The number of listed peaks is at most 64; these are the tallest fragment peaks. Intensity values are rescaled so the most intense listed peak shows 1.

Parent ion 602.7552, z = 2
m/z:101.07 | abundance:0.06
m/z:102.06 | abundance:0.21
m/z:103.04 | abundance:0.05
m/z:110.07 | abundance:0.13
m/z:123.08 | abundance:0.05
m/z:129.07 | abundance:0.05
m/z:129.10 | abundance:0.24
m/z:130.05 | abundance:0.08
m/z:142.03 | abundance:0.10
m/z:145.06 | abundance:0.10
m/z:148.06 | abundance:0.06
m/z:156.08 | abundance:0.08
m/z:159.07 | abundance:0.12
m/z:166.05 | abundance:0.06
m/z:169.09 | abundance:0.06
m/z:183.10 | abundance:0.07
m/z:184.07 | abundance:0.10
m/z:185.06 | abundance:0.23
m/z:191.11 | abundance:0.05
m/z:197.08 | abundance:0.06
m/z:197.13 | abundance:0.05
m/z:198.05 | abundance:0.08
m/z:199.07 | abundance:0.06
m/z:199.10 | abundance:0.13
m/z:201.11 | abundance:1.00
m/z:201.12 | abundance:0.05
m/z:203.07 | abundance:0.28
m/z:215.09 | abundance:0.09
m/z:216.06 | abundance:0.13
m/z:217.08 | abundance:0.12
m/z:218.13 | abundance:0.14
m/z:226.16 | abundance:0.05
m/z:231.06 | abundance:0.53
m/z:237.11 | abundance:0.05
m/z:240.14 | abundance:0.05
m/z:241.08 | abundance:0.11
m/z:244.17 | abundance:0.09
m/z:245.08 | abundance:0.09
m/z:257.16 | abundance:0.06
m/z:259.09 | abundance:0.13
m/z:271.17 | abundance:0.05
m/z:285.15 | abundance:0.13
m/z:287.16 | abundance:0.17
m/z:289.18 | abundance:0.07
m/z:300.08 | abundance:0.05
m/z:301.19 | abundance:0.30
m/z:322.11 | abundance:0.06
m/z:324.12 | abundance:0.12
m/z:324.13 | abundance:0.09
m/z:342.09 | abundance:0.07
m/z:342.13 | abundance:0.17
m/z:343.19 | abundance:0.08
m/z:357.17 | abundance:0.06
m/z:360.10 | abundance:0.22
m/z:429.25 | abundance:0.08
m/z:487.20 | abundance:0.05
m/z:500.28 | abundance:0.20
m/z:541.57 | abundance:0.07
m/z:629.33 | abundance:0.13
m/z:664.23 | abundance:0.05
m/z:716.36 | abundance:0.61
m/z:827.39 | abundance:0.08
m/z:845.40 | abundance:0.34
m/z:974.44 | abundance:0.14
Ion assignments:
101.07 imm Q
102.06 imm E
129.10 y1-H2O
203.07 a2
226.16 y2-H2O
231.06 b2
244.17 y2
301.19 y3
342.09 b3-H2O
360.10 b3
429.25 y4
500.28 y5
629.33 y6
716.36 y7
827.39 y8-H2O
845.40 y8
974.44 y9
Peptide: DDEESEAQGPK 0.99
Mods: none | Molecular formula: C47H73N13O24 | Calculated mass: 1203.4891 Da | Precursor mass error: +5.6 ppm | Protein: Tubulin beta-3 chain (Tubb3, Q9ERD7) | Residues: 440-450 | Order not fixed by the main ion series: P10-K11

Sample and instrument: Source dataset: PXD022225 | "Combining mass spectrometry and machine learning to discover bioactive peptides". The sample comes from Mus musculus. Note that the peptides were measured with no protease digestion. The technique used to fragment the peptides was HCD.